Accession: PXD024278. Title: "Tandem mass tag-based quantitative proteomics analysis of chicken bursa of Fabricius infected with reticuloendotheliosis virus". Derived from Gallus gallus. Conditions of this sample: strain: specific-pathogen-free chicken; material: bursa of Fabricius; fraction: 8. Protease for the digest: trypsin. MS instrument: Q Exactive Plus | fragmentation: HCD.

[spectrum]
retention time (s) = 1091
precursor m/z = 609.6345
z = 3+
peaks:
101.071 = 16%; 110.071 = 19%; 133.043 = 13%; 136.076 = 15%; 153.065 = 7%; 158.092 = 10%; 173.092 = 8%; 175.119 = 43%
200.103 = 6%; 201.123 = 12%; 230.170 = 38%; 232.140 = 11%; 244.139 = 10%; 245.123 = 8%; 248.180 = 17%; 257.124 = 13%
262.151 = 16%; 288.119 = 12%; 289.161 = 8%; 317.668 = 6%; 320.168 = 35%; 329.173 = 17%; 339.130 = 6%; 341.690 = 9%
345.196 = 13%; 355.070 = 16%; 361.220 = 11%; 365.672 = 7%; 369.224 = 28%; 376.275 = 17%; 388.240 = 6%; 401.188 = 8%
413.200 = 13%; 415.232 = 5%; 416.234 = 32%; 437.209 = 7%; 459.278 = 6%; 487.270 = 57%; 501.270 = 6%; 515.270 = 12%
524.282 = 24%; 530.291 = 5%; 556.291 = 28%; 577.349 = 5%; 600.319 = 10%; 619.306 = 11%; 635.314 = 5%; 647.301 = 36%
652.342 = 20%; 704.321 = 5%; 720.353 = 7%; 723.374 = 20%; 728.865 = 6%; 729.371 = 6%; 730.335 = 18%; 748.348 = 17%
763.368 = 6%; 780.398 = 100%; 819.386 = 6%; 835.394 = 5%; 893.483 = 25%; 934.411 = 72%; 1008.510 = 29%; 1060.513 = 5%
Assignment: (tmt)-DAAC(cam)TADLGAQYVSR
Confidence: near certain, 99%
Modified residues: a TMT 6/10/11-plex tag on the N-terminus and carbamidomethylation on C4; Molecular formula: C73[13C]4H124N21[15N]O27S; Theoretical neutral mass: 1825.8832 Da; Share of listed intensity explained: 69%; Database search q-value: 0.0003; Neutral mass: 1825.882 Da; Order not shown by the fragments: none
Explained peaks: y1 at 175.119 | y2 at 262.151 | y3 at 361.220 | y4 at 524.282 | y5 at 652.342 | y6 at 723.374 | y7 at 780.398 | y8 at 893.483 | y9 at 1008.510 | b1 at 345.196 | b2 at 416.234 | b3 at 487.270 | b4 at 647.301 | b5 at 748.348 | b6 at 819.386 | b7 at 934.411 | y1-NH3 at 158.092 | y2-H2O at 244.139 | y2-NH3 at 245.123 | y5-NH3 at 635.314 | y5-H2O^2 at 317.668 | y7-NH3 at 763.368 | b5-H2O at 730.335 | a2 at 388.240 | a3 at 459.278 | a4 at 619.306 | a5 at 720.353 | int. TA at 173.092 | int. AQ at 200.103 | int. GAQ at 257.124 | int. TAD at 288.119 | Q immonium at 101.071 | C(cam) immonium at 133.043 | Y immonium at 136.076 | intact tag at 230.170